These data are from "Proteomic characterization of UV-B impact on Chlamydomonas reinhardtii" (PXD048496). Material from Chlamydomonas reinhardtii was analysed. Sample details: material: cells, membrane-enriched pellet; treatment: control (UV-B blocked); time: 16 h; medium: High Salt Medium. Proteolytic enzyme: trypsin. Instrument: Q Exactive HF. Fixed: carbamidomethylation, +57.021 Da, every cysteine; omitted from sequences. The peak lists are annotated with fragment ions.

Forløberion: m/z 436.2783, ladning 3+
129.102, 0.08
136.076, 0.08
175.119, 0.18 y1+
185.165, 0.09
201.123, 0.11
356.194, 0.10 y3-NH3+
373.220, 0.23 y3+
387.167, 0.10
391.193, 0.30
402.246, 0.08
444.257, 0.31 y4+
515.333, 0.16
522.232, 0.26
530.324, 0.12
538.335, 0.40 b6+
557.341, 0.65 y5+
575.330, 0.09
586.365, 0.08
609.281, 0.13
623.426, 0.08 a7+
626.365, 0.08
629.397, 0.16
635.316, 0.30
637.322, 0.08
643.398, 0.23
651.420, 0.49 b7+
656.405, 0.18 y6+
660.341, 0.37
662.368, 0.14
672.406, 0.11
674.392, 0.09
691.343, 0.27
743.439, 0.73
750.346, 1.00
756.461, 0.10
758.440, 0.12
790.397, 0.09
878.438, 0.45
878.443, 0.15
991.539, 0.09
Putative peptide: KALPGALVLAPTR (99%)
Molecular formula: C60H107N17O15
Mass error: -0.1 ppm
Matched intensity: 29%
Bonds covered: 6 of 12
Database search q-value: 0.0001
Measured neutral mass: 1305.813 Da
Residues whose order the peaks leave open: K1-A6, P11-T12
Looks chimeric with: NTVIKDLMSER/3 at m/z 435.90, with 391.193 y3+, 522.232 y4+, 635.316 y5+, 750.346 y6+, 878.443 y7+